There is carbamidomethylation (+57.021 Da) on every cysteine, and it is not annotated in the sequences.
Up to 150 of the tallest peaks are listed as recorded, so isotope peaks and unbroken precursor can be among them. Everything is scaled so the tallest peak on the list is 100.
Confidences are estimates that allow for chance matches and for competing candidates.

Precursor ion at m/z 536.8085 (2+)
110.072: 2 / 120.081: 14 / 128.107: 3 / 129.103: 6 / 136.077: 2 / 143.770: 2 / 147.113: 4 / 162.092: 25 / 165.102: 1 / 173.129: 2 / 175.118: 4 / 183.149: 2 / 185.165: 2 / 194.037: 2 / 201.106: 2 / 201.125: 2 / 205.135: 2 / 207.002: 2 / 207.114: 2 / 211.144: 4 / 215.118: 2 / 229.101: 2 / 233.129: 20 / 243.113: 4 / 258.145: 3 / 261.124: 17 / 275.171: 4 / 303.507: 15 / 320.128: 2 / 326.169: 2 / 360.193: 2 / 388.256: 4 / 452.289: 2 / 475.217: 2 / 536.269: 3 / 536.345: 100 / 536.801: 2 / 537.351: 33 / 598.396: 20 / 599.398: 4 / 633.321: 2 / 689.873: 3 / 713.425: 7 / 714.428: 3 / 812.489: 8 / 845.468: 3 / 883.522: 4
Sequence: [+42.0106]-FAVDPLLQK (more likely than not) or [+42.0106]-FAVDPILQK (less likely)
Neutral mass: 1071.602 Da
Peak assignments for the first candidate:
- 120.081: imm F
- 129.103: y1-H2O+
- 147.113: y1+
- 162.092: a1+
- 183.149: internal PL-CO
- 211.144: internal PL
- 233.129: a2+
- 243.113: b2-H2O+
- 258.145: y2-NH3+
- 261.124: b2+
- 275.171: y2+
- 360.193: b3+
- 388.256: y3+
- 452.289: internal PLLQ
- 475.217: b4+
- 598.396: y5+
- 599.398: y5+ M+1
- 713.425: y6+
- 714.428: y6+ M+1
- 812.489: y7+
- 883.522: y8+

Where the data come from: The analysed material came from Cohnella sp. The sample: strain: 56 VKM B-36720; genome: JAZDQE000000000; material: culture supernatant (secretome); extract: in-gel tryptic digest. Protein cleavage by trypsin. Instrument: Q Exactive HF (fragmentation by HCD).